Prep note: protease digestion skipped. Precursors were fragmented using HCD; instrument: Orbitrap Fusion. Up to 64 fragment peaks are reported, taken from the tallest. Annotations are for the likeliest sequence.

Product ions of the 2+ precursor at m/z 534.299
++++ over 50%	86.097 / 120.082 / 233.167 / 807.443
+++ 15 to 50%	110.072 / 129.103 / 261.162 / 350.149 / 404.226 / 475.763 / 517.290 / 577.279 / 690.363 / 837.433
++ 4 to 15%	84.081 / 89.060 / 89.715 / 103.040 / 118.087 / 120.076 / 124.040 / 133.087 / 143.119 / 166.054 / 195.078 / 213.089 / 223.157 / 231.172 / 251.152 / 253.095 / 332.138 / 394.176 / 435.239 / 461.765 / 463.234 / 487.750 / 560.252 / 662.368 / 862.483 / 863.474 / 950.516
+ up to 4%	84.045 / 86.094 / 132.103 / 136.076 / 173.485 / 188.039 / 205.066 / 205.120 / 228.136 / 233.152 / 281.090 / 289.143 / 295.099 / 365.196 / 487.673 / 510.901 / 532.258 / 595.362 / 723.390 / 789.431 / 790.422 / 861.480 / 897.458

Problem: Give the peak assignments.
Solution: 807.44 is y7, 120.08 is imm F, 233.17 is a2, 86.10 is imm L/I, 261.16 is b2, 350.15 is int. PDH, 690.36 is int. PDHINI, 577.28 is int. PDHIN, 110.07 is imm H, 404.23 is y7^2, 475.76 is b8^2, 837.43 is b7, 118.09 is y1, 463.23 is int. LPDH, 950.52 is b8, 231.17 is y2, 253.10 is int. DH, 223.16 is int. HI-CO, 251.15 is int. HI, 213.09 is int. PD, 790.42 is y7-NH3, 365.20 is int. HIN, 789.43 is y7-H2O, 595.36 is y5, 723.39 is b6, 228.14 is int. IN

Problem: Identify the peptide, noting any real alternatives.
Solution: FLPDHINIV
Match probability: 99%

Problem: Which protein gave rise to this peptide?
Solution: NudC domain-containing protein 1 (NUDCD1, Q96RS6), residues 306 to 314.